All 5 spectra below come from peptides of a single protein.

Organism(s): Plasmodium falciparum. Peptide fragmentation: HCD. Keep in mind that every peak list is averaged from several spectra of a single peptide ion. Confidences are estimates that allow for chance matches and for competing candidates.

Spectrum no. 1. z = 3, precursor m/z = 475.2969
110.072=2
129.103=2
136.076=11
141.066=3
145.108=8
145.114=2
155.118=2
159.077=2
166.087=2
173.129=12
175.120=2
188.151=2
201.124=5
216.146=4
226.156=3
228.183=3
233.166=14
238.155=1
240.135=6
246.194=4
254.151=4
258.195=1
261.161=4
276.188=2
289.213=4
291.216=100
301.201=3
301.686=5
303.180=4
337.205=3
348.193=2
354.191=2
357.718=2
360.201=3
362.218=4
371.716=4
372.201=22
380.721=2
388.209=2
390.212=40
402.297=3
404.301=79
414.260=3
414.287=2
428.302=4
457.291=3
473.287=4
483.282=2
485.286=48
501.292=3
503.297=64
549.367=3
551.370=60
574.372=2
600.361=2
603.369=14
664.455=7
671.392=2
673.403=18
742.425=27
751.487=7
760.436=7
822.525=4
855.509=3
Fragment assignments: y1 +K[+144.1021] = 291.22, y2 +L = 404.30, y3 +F = 551.37, y3++ = 276.19, y4 +L = 664.46, y5 +S = 751.49, y6 +A = 822.53, b1 +[+144.1021]-A = 216.15, b2 +S = 303.18, b3 +S = 390.21, b4 +I = 503.30, b6 +VA = 673.40, b7 +S = 760.44, b3-H2O = 372.20, b4-H2O = 485.29, b7-H2O = 742.43, b8-H2O = 855.51, a1 = 188.15, a3 = 362.22, AS-H2O internal = 141.07, AS internal = 159.08, SI-CO internal = 173.13, SI internal = 201.12, LF-CO internal = 233.17, LF internal = 261.16, SLF internal = 348.19, intact tag = 145.11
Best hit: [+144.1021]-ASSIVASLFLK[+144.1021] (confidence 99%)

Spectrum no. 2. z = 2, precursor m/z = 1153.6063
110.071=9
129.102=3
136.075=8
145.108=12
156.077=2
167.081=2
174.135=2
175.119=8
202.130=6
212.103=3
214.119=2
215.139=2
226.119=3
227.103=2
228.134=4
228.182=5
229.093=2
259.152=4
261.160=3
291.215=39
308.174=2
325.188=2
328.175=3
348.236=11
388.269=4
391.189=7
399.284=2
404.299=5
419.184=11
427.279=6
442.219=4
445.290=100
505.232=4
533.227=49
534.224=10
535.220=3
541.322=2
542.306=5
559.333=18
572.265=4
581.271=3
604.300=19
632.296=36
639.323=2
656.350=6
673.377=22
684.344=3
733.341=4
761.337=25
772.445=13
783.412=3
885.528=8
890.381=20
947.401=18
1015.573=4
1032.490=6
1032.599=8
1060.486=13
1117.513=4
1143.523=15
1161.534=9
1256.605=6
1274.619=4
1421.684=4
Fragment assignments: y1 +K[+144.1021] = 291.22, y2 +G = 348.24, y3 +P = 445.29, y4 +N = 559.33, y5 +N = 673.38, y6 +V = 772.45, y7 +L = 885.53, y8 +F = 1032.60, b1 +[+144.1021]-G = 202.13, b2 +G = 259.15, b3 +C[+57.0215] = 419.18, b4 +N = 533.23, b5 +V = 632.30, b6 +E = 761.34, b7 +E = 890.38, b8 +G = 947.40, b9 +L = 1060.49, b10 +T = 1161.53, b11 +I = 1274.62, b12 +F = 1421.68, y3-H2O = 427.28, y4-H2O = 541.32, y4-NH3 = 542.31, y5-NH3 = 656.35, y8-NH3 = 1015.57, b10-H2O = 1143.52, b11-H2O = 1256.61, a1 = 174.14, a3 = 391.19, a4 = 505.23, a5 = 604.30, a6 = 733.34, a9 = 1032.49, NP internal = 212.10, NV internal = 214.12, LT internal = 215.14, NN internal = 229.09, IF internal = 261.16, intact tag = 145.11, b4 13C = 534.22, b4 13C2 = 535.22
Best hit: [+144.1021]-GGC[+57.0215]NVEEGLTIFLVNNPGK[+144.1021] (confidence 99%)

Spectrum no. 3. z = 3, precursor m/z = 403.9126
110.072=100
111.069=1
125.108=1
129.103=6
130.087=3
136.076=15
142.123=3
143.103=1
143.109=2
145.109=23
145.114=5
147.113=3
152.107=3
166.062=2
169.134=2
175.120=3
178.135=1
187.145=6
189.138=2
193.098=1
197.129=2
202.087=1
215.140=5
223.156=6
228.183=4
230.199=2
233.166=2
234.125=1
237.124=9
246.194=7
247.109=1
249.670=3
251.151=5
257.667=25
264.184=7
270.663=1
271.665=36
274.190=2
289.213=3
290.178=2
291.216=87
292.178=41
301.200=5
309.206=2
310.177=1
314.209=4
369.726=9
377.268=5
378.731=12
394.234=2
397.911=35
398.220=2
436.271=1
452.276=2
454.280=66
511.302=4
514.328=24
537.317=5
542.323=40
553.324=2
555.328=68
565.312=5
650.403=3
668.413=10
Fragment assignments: y1 +K[+144.1021] = 291.22, y2 +Y = 454.28, y3 +T = 555.33, y4 +L = 668.41, b1 +[+144.1021]-F = 292.18, b3 +IH = 542.32, b3++ = 271.67, b5++ +LT = 378.73, y1-NH3 = 274.19, y2-H2O = 436.27, y3-H2O = 537.32, y4-H2O = 650.40, y5-H2O++ = 394.23, b5-H2O++ = 369.73, a1 = 264.18, a2 = 377.27, a3 = 514.33, prec-H2O+++ = 397.91, LT-CO internal = 187.15, LT-H2O internal = 197.13, LT internal = 215.14, IH-CO internal = 223.16, IH internal = 251.15, immonium H = 110.07, immonium Y = 136.08, intact tag = 145.11
Best hit: [+144.1021]-FIHLTYK[+144.1021] (confidence 98%)

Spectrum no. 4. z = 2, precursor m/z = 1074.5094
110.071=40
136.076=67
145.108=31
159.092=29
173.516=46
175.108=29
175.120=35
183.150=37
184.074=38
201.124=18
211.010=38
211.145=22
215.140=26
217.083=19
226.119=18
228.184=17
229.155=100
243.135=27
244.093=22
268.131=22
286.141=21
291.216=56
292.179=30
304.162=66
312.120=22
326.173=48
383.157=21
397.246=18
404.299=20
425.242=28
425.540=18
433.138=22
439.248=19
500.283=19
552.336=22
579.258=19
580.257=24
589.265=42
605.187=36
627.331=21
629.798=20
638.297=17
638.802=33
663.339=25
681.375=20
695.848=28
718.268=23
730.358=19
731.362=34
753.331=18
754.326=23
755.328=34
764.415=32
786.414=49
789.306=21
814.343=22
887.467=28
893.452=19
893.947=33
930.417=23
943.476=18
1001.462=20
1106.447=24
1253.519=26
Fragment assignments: y1 +R = 175.12, y2 +E = 304.16, y6 = 814.34, y8 +YE = 1106.45, y9 +F = 1253.52, b1 +[+144.1021]-F = 292.18, b2 +F = 439.25, b3 +L = 552.34, b4 +E = 681.38, b5-H2O = 764.42, immonium Y = 136.08, intact tag = 145.11
Best hit: [+144.1021]-FFLETLFYEYMTDER (confidence 99%)

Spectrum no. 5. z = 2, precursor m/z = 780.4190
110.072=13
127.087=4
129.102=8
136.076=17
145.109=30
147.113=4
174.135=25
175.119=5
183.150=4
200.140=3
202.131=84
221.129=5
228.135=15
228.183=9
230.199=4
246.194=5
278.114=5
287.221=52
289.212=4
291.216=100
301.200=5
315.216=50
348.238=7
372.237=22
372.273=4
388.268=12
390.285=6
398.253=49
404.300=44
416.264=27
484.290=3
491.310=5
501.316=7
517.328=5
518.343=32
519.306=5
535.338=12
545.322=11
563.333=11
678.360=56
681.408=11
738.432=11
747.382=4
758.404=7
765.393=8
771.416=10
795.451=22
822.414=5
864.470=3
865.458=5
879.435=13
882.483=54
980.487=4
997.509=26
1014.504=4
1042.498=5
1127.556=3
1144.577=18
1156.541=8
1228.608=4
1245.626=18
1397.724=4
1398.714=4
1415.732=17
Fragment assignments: y1 +K[+144.1021] = 291.22, y2 +L = 404.30, y3 +N = 518.34, y4 +Y = 681.41, y5 +G = 738.43, y6 +G = 795.45, y7 +S = 882.48, y8 +D = 997.51, y9 +F = 1144.58, y10 +T = 1245.63, b1 +[+144.1021]-G = 202.13, b2 +I = 315.22, b3 +T = 416.26, b4 +F = 563.33, b5 +D = 678.36, b6 +S = 765.39, b7 +G = 822.41, b8 +G = 879.44, b9 +Y = 1042.50, b10 +N = 1156.54, y3-NH3 = 501.32, y7-H2O = 864.47, y7-NH3 = 865.46, y8-NH3 = 980.49, y9-NH3 = 1127.56, y10-NH3 = 1228.61, b3-H2O = 398.25, b4-H2O = 545.32, b6-H2O = 747.38, a1 = 174.14, a2 = 287.22, a3 = 388.27, a4 = 535.34, a9 = 1014.50, prec-H2O++ = 771.42, NL-CO internal = 200.14, NL internal = 228.14, YN internal = 278.11, immonium Y = 136.08, intact tag = 145.11
Best hit: [+144.1021]-GITFDSGGYNLK[+144.1021] (confidence 99%)

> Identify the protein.
Leucine aminopeptidase (LAP, Q8IL11).

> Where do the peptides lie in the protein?
GGCNVEEGLTIFLVNNPGK (119-137), FFLETLFYEYMTDER (237-251), FIHLTYK (354-360), GITFDSGGYNLK (375-386), ASSIVASLFLK (553-563).

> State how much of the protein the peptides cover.
The peptides cover 64 of the 605 residues, i.e. 11%.